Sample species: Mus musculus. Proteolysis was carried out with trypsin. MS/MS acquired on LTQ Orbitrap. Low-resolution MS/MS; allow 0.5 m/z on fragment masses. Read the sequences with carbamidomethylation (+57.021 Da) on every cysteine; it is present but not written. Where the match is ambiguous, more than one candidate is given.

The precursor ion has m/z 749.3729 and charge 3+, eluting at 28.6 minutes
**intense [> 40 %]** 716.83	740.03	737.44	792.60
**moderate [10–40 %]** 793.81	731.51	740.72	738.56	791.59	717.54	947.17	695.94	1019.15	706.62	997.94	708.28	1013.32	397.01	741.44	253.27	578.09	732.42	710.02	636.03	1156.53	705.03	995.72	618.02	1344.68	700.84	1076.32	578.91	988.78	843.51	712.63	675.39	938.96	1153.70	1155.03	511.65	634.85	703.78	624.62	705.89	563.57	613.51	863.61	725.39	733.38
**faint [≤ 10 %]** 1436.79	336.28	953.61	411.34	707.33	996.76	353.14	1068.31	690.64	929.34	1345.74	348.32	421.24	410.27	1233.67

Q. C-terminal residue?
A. Lysine, K.

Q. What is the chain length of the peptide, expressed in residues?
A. Peptide length = 21 residues.

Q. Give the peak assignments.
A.
* 792.60 = y7
* 397.01 = y7^2+
* 863.61 = y8
* 1233.67 = y12
* 703.78 = y14^2+
* 947.17 = y18^2+
* 997.94 = y19^2+
* 253.27 = b2
* 421.24 = b7^2+
* 613.51 = b11^2+
* 336.28 = b3-H2O
* 511.65 = y10^2+ or y4

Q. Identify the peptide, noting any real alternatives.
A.
  DHTEQTETAPDASAPPSVR[+6.0201]PK[+6.0201]	0.99

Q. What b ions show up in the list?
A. b2, b7 and b11.